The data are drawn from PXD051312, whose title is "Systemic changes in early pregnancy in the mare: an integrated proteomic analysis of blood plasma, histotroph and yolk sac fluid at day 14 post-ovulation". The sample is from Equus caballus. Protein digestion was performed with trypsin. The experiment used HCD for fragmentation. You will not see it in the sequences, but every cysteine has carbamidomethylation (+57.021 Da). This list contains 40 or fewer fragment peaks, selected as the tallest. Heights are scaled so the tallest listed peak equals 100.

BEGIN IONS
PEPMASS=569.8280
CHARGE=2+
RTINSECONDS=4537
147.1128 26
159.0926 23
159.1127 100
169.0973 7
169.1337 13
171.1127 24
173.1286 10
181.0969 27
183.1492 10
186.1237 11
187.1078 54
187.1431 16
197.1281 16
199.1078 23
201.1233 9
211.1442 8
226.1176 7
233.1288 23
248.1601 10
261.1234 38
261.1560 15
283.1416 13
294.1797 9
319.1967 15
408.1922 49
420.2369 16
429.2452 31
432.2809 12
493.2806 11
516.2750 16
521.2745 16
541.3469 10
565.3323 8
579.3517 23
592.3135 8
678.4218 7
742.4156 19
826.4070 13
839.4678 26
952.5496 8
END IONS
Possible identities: {"SVLPYFIATK": 0.99}
Modifications: none
Molecular formula: C56H87N11O14
Precursor error: -1.7 ppm
Explained intensity: 60%
Bonds covered: 8 of 9
Protein's organism: Equus caballus
Observed mass: 1137.641 Da
Stretches of unproven order: S1-V2
Labelled peaks: y1 147.1128; a2 159.1127; b2-18 169.0973; LP-28 internal 183.1492; b2 187.1078; LP internal 211.1442; PY-28 internal 233.1288; y2 248.1601; PY internal 261.1234; y3 319.1967; PYF internal 408.1922; y7^2+ 420.2369; y4 432.2809; LPYF internal 521.2745; y5 579.3517; PYFIA internal 592.3135; y6 742.4156; y7 839.4678; y8 952.5496